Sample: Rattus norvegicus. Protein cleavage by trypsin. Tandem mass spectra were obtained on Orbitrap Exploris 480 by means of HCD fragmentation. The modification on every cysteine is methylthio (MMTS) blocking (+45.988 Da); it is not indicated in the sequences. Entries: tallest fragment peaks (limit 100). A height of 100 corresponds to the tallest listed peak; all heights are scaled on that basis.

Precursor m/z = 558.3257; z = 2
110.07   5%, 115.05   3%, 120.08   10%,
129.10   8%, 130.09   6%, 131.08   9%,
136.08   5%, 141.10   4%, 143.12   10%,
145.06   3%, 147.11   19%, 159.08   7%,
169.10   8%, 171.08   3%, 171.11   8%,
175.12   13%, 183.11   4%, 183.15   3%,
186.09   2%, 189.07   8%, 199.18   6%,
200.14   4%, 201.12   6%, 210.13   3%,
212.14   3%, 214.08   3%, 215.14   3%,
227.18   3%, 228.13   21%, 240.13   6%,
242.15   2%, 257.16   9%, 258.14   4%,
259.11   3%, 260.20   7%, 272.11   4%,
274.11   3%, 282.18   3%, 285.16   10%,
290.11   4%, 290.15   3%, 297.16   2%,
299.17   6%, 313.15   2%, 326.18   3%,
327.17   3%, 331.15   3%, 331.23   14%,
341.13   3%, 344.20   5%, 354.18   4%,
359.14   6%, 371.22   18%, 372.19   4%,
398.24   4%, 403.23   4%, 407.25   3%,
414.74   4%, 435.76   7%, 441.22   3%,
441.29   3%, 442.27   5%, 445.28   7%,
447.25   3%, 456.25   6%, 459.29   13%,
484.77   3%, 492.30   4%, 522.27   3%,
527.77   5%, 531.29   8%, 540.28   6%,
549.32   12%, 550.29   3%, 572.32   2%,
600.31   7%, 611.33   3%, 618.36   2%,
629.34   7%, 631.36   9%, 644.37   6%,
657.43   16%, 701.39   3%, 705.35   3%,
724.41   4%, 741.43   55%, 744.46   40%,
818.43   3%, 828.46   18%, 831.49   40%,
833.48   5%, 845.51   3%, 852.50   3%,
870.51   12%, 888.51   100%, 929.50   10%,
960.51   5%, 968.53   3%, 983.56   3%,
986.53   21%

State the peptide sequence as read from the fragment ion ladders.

The precursor at m/z 558.3257, charge 2+, has a neutral mass of 1114.637 Da.

Here is the y series, read from the C-terminus and starting from water plus a proton (19.018):
y1 147.11: +128.09 = K
y2 260.20: +113.09 = L/I
y3 331.23: +71.03 = A
y4 459.29: +128.06 = Q
y6 657.43: +198.14 = tentatively V + V
y7 744.46: +87.03 = S
y8 831.49: +87.03 = S
y9 888.51: +57.02 = G
Remaining mass between the last y ion and MH+: 227.13 = tentatively A + R, or L/I + N, or Q + V, order unknown

b ions, from the N-terminus, starting at a proton (1.007):
b(n) 115.05: +114.04 = tentatively N, or G + G
b(n) 228.13: +113.08 = L/I
b(n) 285.16: +57.03 = G
b(n) 372.19: +87.03 = S

Putting the steps together: <114.04>LGSS<198.14>QALK. This is not a full sequence. L stands for leucine or isoleucine, which have the same mass.

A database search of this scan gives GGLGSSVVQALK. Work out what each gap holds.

GG accounts for the 114.04 gap (calc. 114.043).
VV accounts for the 198.14 gap (calc. 198.137).
The peptide's calculated mass is 1114.635 Da.

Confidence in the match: firm, 99%
Peak labels:
115.05: b2
129.10: y1-H2O
130.09: y1-NH3
143.12: internal GL-CO
145.06: internal GS
147.11: y1
171.11: internal GL
200.14: a3
210.13: b3-H2O
228.13: b3
240.13: internal LGS-H2O
257.16: a4
258.14: internal LGS
260.20: y2
285.16: b4
299.17: internal VQA
331.23: y3
344.20: a5
354.18: b5-H2O
372.19: b5
398.24: internal VVQA
407.25: y8-H2O(2+)
435.76: y9-H2O(2+)
442.27: y4-NH3
459.29: y4
492.30: y10-H2O(2+)
540.28: b7-H2O
549.32: parent-H2O(2+)
657.43: y6
744.46: y7
831.49: y8
870.51: y9-H2O
888.51: y9